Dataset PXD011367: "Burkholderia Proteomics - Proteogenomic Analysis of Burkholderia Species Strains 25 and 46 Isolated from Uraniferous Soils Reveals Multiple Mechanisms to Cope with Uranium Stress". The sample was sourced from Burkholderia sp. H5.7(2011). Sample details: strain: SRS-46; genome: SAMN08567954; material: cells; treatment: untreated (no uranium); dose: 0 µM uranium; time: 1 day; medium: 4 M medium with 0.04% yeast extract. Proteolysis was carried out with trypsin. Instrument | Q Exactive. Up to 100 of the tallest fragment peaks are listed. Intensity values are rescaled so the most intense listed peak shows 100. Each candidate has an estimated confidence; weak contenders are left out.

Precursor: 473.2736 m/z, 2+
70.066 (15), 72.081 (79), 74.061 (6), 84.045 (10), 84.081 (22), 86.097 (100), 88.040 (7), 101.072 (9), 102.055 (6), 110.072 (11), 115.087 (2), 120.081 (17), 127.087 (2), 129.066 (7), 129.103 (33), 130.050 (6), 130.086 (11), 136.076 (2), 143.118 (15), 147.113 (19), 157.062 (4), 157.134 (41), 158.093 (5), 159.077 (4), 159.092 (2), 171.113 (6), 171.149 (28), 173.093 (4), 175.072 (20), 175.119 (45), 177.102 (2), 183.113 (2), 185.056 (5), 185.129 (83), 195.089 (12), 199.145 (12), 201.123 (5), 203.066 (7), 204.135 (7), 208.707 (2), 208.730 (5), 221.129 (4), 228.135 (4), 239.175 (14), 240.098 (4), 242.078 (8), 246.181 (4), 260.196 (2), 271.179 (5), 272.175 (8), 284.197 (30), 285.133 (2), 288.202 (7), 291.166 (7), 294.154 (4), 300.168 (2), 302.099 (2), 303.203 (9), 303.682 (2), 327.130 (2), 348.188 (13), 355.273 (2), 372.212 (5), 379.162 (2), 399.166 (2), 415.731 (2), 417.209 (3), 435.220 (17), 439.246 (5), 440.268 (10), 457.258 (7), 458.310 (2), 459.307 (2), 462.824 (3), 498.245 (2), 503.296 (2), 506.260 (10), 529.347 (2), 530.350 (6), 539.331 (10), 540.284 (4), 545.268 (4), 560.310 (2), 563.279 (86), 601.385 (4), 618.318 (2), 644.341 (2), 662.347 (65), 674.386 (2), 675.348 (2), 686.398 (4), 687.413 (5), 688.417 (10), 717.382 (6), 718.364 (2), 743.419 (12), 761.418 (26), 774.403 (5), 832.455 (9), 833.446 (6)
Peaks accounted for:
Imm-L/I: 86.097
y7: 563.279
b2: 185.129
Imm-V: 72.081
y8: 662.347
a2: 157.134
y1-H2O: 129.103
b3: 284.197
internal VV-CO: 171.149
y9: 761.418
Imm-K-NH3: 84.081
y1: 147.113
y5: 435.220
internal AV-CO: 143.118
y4: 348.188
internal VV: 199.145
y1-NH3: 130.086
y6: 506.260
y10: 832.455
internal GA-CO: 101.072
y2: 204.135
internal GA: 129.066
y3: 291.166
internal AV: 171.113
internal AS: 159.077
y7-H2O: 545.268
internal VGA: 228.135
y5-H2O: 417.209
y8-H2O: 644.341
Assignment: LAVVGASGSGK (99%)
PTMs: none | Calculated mass: 944.5291 Da | Precursor mass error: +3.8 ppm | Observed mass: 944.533 Da | Stretches of unproven order: none